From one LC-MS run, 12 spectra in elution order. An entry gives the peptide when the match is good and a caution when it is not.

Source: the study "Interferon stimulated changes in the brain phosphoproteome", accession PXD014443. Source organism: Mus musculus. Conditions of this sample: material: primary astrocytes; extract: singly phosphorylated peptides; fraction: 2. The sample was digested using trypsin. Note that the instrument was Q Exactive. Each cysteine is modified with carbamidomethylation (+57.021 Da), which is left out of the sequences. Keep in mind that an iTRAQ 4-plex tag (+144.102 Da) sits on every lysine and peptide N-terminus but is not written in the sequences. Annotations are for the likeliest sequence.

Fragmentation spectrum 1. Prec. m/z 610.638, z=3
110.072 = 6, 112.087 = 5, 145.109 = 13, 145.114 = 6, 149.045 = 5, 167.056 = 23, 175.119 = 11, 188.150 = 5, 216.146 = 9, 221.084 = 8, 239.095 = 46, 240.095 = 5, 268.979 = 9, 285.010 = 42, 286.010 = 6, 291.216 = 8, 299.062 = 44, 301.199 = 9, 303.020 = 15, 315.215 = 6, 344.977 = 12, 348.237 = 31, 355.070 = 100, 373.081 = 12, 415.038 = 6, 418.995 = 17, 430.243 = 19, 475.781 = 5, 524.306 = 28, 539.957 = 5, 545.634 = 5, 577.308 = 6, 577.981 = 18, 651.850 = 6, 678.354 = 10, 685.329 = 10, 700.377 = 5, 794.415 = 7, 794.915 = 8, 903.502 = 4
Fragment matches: 291.216 is y(1) +K | 348.237 is y(2) +G | 577.308 is y(5) +GGD | 678.354 is y(6) +T | 475.781 is y(7)^2+ +K | 524.306 is y(8)^2+ +P | 216.146 is b(1) +A | 315.215 is b(2) +V | 430.243 is b(3) +N[Deamidated] | 651.850 is y(11)-H3PO4^2+ | 685.329 is b(6)-H3PO4 | 188.150 is a(1) | 577.981 is precursor-H3PO4^3+ | 700.377 is PKTGGD internal | 145.109 is cleaved tag
Candidate sequences:
1. AVN[Deamidated]GES[Phospho]PKTGGDGK, probability 90%

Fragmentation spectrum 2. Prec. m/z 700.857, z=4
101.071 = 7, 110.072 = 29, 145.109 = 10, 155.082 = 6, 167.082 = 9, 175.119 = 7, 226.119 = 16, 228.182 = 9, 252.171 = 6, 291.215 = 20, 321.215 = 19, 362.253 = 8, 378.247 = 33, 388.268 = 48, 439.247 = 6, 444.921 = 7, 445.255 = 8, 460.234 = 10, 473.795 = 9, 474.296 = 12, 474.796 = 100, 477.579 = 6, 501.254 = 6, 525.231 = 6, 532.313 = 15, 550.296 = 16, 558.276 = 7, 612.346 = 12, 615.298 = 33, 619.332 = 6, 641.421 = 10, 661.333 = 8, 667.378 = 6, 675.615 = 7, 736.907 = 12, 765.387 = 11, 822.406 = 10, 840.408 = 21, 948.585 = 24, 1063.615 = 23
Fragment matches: 291.215 is y(1) +K | 378.247 is y(2) +S | 550.296 is y(4) +GD | 765.387 is y(6) +SQ | 822.406 is y(7) +G | 460.234 is y(8)^2+ +P | 948.585 is b(5) | 474.796 is b(5)^2+ | 736.907 is b(11)^2+ | 661.333 is y(5)-NH3 | 226.119 is AGP internal | 525.231 is PSAGPD internal | 101.071 is immonium Q | 145.109 is cleaved tag
Candidate sequences:
1. KKSGDPSAGPDAGLS[Phospho]PGSQGDSK via the M+1 peak, probability 90%

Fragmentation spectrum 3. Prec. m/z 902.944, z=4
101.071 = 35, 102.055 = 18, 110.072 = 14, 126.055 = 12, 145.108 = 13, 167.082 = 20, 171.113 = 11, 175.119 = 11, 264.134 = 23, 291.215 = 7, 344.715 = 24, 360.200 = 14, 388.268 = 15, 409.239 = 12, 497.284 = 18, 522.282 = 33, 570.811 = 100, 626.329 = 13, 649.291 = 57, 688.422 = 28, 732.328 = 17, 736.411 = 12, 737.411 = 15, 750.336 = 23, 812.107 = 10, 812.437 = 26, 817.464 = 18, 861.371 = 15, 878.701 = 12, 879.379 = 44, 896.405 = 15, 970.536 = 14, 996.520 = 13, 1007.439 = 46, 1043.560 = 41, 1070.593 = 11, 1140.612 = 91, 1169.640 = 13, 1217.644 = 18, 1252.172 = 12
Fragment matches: 291.215 is y(1) +K | 688.422 is y(5) | 344.715 is y(5)^2+ | 817.464 is y(6) +E | 409.239 is y(6)^2+ | 1043.560 is y(8) +PE | 522.282 is y(8)^2+ | 1140.612 is y(9) +P | 570.811 is y(9)^2+ | 360.200 is b(2) +SQ | 649.291 is b(5) +SSD | 750.336 is b(6) +T | 879.379 is b(7) +E | 1007.439 is b(8) +Q | 626.329 is y(10)-NH3^2+ | 1252.172 is y(23)-H3PO4^2+ | 732.328 is b(6)-H2O | 861.371 is b(7)-H2O | 171.113 is VA internal | 101.071 is immonium Q | 102.055 is immonium E | 145.108 is cleaved tag
Candidate sequences:
1. SQSSDTEQPS[Phospho]PTSGGGKVAAVQPPEEGPSRK via the M+1 peak, probability 50%
2. SQSSDTEQPS[Phospho]PTSGGGKVAAVQ[Deamidated]PPEEGPSRK, probability 20%
3. SQSSDTEQPSPTS[Phospho]GGGKVAAVQPPEEGPSRK via the M+1 peak, probability 10%
4. SQSSDTEQPSPT[Phospho]SGGGKVAAVQPPEEGPSRK via the M+1 peak, probability 5%

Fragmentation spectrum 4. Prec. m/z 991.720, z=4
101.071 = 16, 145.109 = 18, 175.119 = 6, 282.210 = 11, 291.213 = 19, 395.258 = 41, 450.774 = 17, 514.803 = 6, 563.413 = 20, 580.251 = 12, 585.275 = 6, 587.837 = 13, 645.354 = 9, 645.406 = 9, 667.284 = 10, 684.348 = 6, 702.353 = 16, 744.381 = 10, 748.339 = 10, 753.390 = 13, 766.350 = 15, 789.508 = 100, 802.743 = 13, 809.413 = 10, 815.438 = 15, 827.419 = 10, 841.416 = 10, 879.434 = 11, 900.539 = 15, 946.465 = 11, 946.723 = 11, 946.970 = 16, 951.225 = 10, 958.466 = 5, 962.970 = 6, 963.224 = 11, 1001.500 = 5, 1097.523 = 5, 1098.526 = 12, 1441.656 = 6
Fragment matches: 291.213 is y(1) +K | 563.413 is y(2) +K | 282.210 is y(2)^2+ | 789.508 is y(4) +PE | 395.258 is y(4)^2+ | 587.837 is y(7)^2+ +EQQ | 645.354 is y(8)^2+ +D | 841.416 is y(18)^3+ | 580.251 is b(5) | 667.284 is b(6) +S | 766.350 is b(7) +V | 879.434 is b(8) +I | 1441.656 is b(14) | 1097.523 is b(20)^2+ | 900.539 is y(5)-NH3 | 450.774 is y(5)-NH3^2+ | 514.803 is y(6)-NH3^2+ | 744.381 is y(10)-H3PO4^2+ | 702.353 is b(7)-CH4SO | 748.339 is b(7)-H2O | 815.438 is b(8)-CH4SO | 101.071 is immonium Q | 145.109 is cleaved tag
Candidate sequences:
1. SGSGM[Oxidation]SVISSSSVDQRLPEEPSS[Phospho]EDEQQPEKK via the M+1 peak, probability 45%
2. SGSGM[Oxidation]SVISSSSVDQRLPEEPS[Phospho]SEDEQQPEKK via the M+1 peak, probability 40%
3. other, probability 15%
Localization is not certain.

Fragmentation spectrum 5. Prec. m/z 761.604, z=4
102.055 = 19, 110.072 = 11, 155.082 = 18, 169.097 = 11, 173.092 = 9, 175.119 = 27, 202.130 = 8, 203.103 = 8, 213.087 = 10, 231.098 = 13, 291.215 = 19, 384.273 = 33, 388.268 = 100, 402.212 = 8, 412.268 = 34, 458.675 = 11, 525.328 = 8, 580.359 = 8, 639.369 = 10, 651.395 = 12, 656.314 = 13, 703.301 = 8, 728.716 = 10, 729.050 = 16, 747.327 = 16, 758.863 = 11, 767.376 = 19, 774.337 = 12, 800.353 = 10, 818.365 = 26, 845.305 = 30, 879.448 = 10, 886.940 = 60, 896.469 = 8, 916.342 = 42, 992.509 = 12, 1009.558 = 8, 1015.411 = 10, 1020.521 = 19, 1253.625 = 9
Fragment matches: 291.215 is y(1) +K | 388.268 is y(2) +P | 525.328 is y(3) +H | 639.369 is y(4) +N | 896.469 is y(6) +QE | 1009.558 is y(7) +L | 1253.625 is y(9) +DE | 845.305 is b(6) | 916.342 is b(7) +A | 1015.411 is b(8) +V | 879.448 is y(6)-NH3 | 402.212 is b(3)-H3PO4 | 747.327 is b(6)-H3PO4 | 818.365 is b(7)-H3PO4 | 155.082 is AT-H2O internal | 173.092 is AT internal | 203.103 is TE-CO internal | 213.087 is TE-H2O internal | 231.098 is TE internal | 102.055 is immonium E | 110.072 is immonium H
Candidate sequences:
1. STS[Phospho]SEEAVATEAGGSSLDELQENHPK via the M+2 peak, probability 35%
2. ST[Phospho]SSEEAVATEAGGSSLDELQENHPK via the M+2 peak, probability 25%
3. STSS[Phospho]EEAVATEAGGSSLDELQENHPK via the M+2 peak, probability 15%
4. S[Phospho]TSSEEAVATEAGGSSLDELQENHPK via the M+2 peak, probability 15%
Localization is not certain.

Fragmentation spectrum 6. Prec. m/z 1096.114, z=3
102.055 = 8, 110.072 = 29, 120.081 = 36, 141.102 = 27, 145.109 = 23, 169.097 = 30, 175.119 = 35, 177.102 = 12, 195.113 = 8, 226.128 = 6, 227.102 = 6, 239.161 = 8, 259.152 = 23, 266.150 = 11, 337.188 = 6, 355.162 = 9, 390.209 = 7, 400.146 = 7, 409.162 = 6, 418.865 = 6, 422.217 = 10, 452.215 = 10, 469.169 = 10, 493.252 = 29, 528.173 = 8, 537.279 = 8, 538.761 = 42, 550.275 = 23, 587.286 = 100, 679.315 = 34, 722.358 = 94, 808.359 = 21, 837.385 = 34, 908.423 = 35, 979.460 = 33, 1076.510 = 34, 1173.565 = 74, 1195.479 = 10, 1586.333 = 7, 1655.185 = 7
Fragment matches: 175.119 is y(1) +R | 390.209 is y(4) +SGA | 537.279 is y(5) +F | 722.358 is y(7) +GQ | 837.385 is y(8) +D | 908.423 is y(9) +A | 979.460 is y(10) +A | 1076.510 is y(11) +P | 538.761 is y(11)^2+ | 1173.565 is y(12) +P | 587.286 is y(12)^2+ | 259.152 is b(1) +N | 422.217 is b(2) +Y | 493.252 is b(3) +A | 550.275 is b(4) +G | 679.315 is b(5) +E | 808.359 is b(6) +E | 1195.479 is b(9) +EEE | 141.102 is PA-CO internal | 169.097 is PA internal | 195.113 is PP internal | 227.102 is EP internal | 266.150 is PPA internal | 337.188 is PPAA internal | 355.162 is PAAD internal | 452.215 is PPAAD internal | 102.055 is immonium E | 120.081 is immonium F | 145.109 is cleaved tag
Candidate sequences:
1. NYAGEEEEEGS[Phospho]GSSEGFEPPAADGQFSGAR via the M+1 peak, probability 40%
2. NYAGEEEEEGSGSS[Phospho]EGFEPPAADGQFSGAR via the M+1 peak, probability 30%
3. NYAGEEEEEGSGS[Phospho]SEGFEPPAADGQFSGAR via the M+1 peak, probability 30%
Localization is not certain.

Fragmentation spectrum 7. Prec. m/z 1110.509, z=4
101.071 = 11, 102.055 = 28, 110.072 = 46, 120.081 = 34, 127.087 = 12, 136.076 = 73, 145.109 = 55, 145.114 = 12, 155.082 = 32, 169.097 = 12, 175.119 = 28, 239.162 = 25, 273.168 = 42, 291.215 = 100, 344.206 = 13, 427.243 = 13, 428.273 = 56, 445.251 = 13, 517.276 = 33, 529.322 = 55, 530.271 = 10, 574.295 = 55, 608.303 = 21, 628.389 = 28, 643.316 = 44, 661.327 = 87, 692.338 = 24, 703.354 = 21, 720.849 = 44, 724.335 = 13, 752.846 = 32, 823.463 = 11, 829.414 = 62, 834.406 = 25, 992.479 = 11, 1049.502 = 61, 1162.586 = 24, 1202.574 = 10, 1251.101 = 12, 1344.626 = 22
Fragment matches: 291.215 is y(1) +K | 428.273 is y(2) +H | 529.322 is y(3) +T | 628.389 is y(4) +V | 273.168 is b(1) +Q | 344.206 is b(2) +A | 445.251 is b(3) +T | 574.295 is b(4) +E | 661.327 is b(5) +S | 829.414 is b(7) +PA | 992.479 is b(8) +Y | 1049.502 is b(9) +G | 1162.586 is b(10) +I | 724.335 is y(11)-H3PO4^2+ | 752.846 is y(12)-H3PO4^2+ | 427.243 is b(3)-H2O | 643.316 is b(5)-H2O | 127.087 is GP-CO internal | 155.082 is GP internal | 169.097 is PA internal | 101.071 is immonium Q | 102.055 is immonium E | 110.072 is immonium H | 120.081 is immonium F | 136.076 is immonium Y | 145.109 is cleaved tag
Candidate sequences:
1. QATESPAYGIPLKDGSEQTDEEAEGPFS[Phospho]DDEM[Oxidation]VTHK via the M+2 peak, probability 85%
2. other, probability 15%

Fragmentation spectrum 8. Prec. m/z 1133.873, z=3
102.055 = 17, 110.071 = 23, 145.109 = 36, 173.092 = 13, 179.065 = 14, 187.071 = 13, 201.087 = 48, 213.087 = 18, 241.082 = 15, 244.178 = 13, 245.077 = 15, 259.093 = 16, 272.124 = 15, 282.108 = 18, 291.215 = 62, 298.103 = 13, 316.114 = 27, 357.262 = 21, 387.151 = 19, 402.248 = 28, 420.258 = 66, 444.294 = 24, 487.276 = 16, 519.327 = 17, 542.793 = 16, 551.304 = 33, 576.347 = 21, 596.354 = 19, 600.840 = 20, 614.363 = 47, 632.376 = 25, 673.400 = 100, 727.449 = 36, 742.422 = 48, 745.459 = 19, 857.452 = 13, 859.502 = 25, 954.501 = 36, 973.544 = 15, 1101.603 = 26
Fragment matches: 291.215 is y(1) +K | 420.258 is y(2) +E | 519.327 is y(3) +V | 576.347 is y(4) +G | 673.400 is y(5) +P | 244.178 is b(1) +V | 357.262 is b(2) +L | 444.294 is b(3) +S | 632.376 is b(5) +ST | 745.459 is b(6) +I | 859.502 is b(7) +N | 973.544 is b(8) +N | 1101.603 is b(9) +Q | 402.248 is y(2)-H2O | 742.422 is y(6)-H3PO4 | 857.452 is y(7)-H3PO4 | 954.501 is y(8)-H3PO4 | 614.363 is b(5)-H2O | 727.449 is b(6)-H2O | 173.092 is AE-CO internal | 187.071 is AD internal | 201.087 is AE internal | 213.087 is PD internal | 241.082 is EE-H2O internal | 245.077 is DE internal | 259.093 is EE internal | 272.124 is AEA internal | 298.103 is EAD-H2O internal | 316.114 is EAD internal | 387.151 is AEAD internal | 102.055 is immonium E | 145.109 is cleaved tag
Candidate sequences:
1. VLSSTINNQVAEADEAAEEETPDS[Phospho]PGVEK via the M+2 peak, probability 99%

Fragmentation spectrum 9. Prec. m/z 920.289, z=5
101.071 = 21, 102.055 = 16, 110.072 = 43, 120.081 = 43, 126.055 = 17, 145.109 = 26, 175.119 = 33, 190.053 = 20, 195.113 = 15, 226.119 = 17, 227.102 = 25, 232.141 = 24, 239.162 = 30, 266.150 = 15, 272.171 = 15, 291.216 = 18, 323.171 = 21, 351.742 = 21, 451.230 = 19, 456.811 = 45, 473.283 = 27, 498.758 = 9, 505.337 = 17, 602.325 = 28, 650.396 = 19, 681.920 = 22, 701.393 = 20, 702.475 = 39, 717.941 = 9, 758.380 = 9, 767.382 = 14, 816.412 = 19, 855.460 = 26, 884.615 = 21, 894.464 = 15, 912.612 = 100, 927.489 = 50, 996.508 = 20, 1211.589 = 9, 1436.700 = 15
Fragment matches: 175.119 is y(1) +R | 232.141 is y(2) +G | 473.283 is y(4) +QL | 602.325 is y(5) +E | 701.393 is y(6) +V | 927.489 is y(8) +PE | 702.475 is b(4) | 351.742 is b(4)^2+ | 912.612 is b(6) +PL | 456.811 is b(6)^2+ | 505.337 is b(7)^2+ +P | 681.920 is b(11)^2+ | 996.508 is y(9)-H3PO4 | 498.758 is y(9)-H3PO4^2+ | 1436.700 is y(13)-H3PO4 | 767.382 is y(14)-H3PO4^2+ | 884.615 is a(6) | 195.113 is PP internal | 226.119 is PQ internal | 227.102 is PE internal | 266.150 is PPA internal | 323.171 is PPQ internal | 451.230 is PPAGQ internal | 101.071 is immonium Q | 102.055 is immonium E | 120.081 is immonium F | 145.109 is cleaved tag
Candidate sequences:
1. LKTAPLPPAGQATTFQMTLNGKPAPPPQSQS[Phospho]PEVEQLGR via the M+2 peak, probability 90%

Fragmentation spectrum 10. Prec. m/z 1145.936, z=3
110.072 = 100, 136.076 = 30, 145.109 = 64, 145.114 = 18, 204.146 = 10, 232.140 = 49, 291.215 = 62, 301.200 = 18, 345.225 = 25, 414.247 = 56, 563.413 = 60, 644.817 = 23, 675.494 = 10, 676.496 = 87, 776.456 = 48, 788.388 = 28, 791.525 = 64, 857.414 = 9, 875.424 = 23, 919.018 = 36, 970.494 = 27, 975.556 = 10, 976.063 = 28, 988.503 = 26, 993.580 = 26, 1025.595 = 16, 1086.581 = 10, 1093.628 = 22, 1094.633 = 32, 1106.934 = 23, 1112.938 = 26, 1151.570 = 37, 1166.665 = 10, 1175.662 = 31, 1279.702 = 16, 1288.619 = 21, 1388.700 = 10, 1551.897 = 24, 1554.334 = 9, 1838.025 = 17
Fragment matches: 291.215 is y(1) +K | 563.413 is y(2) +K | 676.496 is y(3) +I | 791.525 is y(4) +D | 993.580 is y(6) +SD | 1094.633 is y(7) +T | 1279.702 is y(9) +NA | 1551.897 is y(10) +K | 776.456 is y(10)^2+ | 919.018 is y(13)^2+ +GLD | 975.556 is y(14)^2+ +L | 1093.628 is y(16)^2+ +HV | 232.140 is b(1) +S | 345.225 is b(2) +L | 1166.665 is y(17)-NH3^2+ | 414.247 is b(3)-H3PO4 | 788.388 is b(7)-H3PO4 | 875.424 is b(8)-H3PO4 | 988.503 is b(9)-H3PO4 | 1151.570 is b(10)-H3PO4 | 1288.619 is b(11)-H3PO4 | 644.817 is b(11)-H3PO4^2+ | 1086.581 is b(18)-H3PO4^2+ | 204.146 is a(1) | 1112.938 is precursor-H3PO4^3+ | 110.072 is immonium H | 136.076 is immonium Y | 145.109 is cleaved tag | 976.063 is y(14)^2+ isotope
Candidate sequences:
1. SLS[Phospho]TSGESLYHVLGLDKNATSDDIKK via the M+1 peak, probability 85%
2. SLST[Phospho]SGESLYHVLGLDKNATSDDIKK via the M+1 peak, probability 5%
3. SLSTS[Phospho]GESLYHVLGLDKNATSDDIKK via the M+1 peak, probability 5%
Localization is not certain.

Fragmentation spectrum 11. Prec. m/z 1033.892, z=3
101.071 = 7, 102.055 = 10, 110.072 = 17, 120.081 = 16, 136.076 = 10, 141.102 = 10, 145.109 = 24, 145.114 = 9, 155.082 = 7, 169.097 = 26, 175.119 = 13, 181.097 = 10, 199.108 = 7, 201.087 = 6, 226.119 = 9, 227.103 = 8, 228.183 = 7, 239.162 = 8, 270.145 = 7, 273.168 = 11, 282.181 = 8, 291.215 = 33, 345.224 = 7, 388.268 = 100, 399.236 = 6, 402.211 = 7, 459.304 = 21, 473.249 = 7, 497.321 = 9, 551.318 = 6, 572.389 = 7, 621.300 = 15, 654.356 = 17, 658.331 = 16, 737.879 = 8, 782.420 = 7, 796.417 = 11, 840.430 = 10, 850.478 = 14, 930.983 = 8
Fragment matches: 291.215 is y(1) +K | 388.268 is y(2) +P | 459.304 is y(3) +A | 572.389 is y(4) +I | 273.168 is b(1) +Q | 402.211 is b(2) +E | 473.249 is b(3) +A | 658.331 is b(5) +GQ | 840.430 is b(7)-H3PO4 | 796.417 is b(14)-H3PO4^2+ | 930.983 is b(17)-H3PO4^2+ | 141.102 is AP-CO internal | 169.097 is AP internal | 181.097 is PT-H2O internal | 199.108 is PT internal | 201.087 is EA internal | 270.145 is PTA internal | 282.181 is PAL internal | 551.318 is PTAPAL internal | 101.071 is immonium Q | 102.055 is immonium E | 145.109 is cleaved tag
Candidate sequences:
1. QEAGQIS[Phospho]PNRPTSVPTAPALSSIIAPK via the M+1 peak, probability 80%
2. QEAGQISPNRPTS[Phospho]VPTAPALSSIIAPK via the M+1 peak, probability 5%
3. other, probability 15%
Localization is not certain.

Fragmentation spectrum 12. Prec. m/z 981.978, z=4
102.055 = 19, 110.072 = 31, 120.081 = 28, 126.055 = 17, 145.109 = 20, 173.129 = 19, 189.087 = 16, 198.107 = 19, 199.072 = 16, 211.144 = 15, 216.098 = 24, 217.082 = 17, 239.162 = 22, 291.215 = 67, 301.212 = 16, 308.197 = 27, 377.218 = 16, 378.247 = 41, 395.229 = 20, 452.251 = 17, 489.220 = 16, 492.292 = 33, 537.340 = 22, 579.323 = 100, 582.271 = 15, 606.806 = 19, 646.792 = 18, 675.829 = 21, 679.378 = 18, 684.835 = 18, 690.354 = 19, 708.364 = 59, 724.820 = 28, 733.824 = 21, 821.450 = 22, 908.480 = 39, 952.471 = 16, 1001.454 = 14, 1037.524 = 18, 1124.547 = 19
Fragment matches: 291.215 is y(1) +K | 378.247 is y(2) +S | 492.292 is y(3) +N | 579.323 is y(4) +S | 708.364 is y(5) +E | 821.450 is y(6) +L | 908.480 is y(7) +S | 1037.524 is y(8) +E | 1124.547 is y(9) +S | 301.212 is b(1) +R | 690.354 is y(5)-H2O | 582.271 is b(9)-H2O^2+ | 606.806 is b(10)-H3PO4^2+ | 646.792 is b(10)-H2O^2+ | 733.824 is b(12)-H2O^2+ | 1001.454 is b(17)-H2O^2+ | 189.087 is TS internal | 199.072 is ES-H2O internal | 211.144 is PL internal | 216.098 is SQ internal | 217.082 is ES internal | 308.197 is PPL internal | 395.229 is PPLS internal | 452.251 is PPLSG internal | 102.055 is immonium E | 120.081 is immonium F | 145.109 is cleaved tag
Candidate sequences:
1. RPSQSSQVS[Phospho]ESSLSSFTPPLSGINTSESLESNSK via the M+2 peak, probability 20%
2. RPSQSSQVSESSLSSFT[Phospho]PPLSGINTSESLESNSK via the M+2 peak, probability 20%
3. RPSQSS[Phospho]QVSESSLSSFTPPLSGINTSESLESNSK via the M+2 peak, probability 10%
4. RPSQS[Phospho]SQVSESSLSSFTPPLSGINTSESLESNSK via the M+2 peak, probability 5%
5. other, probability 45%
Localization is not certain.